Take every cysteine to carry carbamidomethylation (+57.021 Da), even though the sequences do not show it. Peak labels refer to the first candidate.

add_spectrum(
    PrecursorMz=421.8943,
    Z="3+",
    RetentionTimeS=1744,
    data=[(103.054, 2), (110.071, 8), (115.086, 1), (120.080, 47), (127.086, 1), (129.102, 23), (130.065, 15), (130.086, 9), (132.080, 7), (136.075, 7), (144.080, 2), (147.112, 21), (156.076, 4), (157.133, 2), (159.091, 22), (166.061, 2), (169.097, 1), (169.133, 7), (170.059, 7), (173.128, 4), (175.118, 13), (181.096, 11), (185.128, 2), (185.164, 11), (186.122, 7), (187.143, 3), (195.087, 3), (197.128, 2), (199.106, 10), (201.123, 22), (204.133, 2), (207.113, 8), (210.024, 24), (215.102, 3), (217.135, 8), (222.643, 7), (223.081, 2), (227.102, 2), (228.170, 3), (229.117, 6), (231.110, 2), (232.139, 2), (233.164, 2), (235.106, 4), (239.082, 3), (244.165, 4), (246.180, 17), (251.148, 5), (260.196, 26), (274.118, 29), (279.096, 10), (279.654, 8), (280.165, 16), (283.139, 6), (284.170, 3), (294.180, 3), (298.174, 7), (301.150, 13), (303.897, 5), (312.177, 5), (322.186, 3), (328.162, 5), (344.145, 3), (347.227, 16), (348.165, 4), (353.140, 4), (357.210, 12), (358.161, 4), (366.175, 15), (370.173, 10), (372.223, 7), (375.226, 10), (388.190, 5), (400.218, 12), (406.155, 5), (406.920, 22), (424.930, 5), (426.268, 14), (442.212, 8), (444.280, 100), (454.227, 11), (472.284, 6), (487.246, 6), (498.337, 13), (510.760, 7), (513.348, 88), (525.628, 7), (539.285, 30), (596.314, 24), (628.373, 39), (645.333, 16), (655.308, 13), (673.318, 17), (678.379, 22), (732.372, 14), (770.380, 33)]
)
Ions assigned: 147.112 y1, 246.180 y2, 347.227 y3, 444.280 y4, 222.643 y4^2, 678.379 y6, 186.122 b2, 301.150 b3, 400.218 b4, 129.102 y1-H2O, 130.086 y1-NH3, 228.170 y2-H2O, 426.268 y4-H2O, 169.097 b2-NH3, 283.139 b3-H2O, 328.162 b6-H2O^2, 372.223 a4, 280.165 internal PTV-H2O, 298.174 internal PTV, 120.080 F immonium, 159.091 W immonium
Best hit: GKDVWSFPTVK (prob. 99%)
Modified residues: none
Chemical formula: C60H90N14O16
Precursor error: -3.8 ppm
Intensity explained: 33%
Protein: Ribosomal protein L46 N-terminal domain-containing protein (PPAR00522_LOCUS7739, A0A7S0YE10)
Location: 132-142

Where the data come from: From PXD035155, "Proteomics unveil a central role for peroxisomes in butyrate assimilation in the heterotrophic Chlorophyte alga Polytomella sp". Sample from Polytomella sp. SAG 198.80. Sample details: strain: SAG 198.80; material: cells; medium: HBP medium with butyrate (1 gC/L); time: exponential growth phase. Protein digestion was performed with trypsin. Mass spectrometer: Q Exactive HF.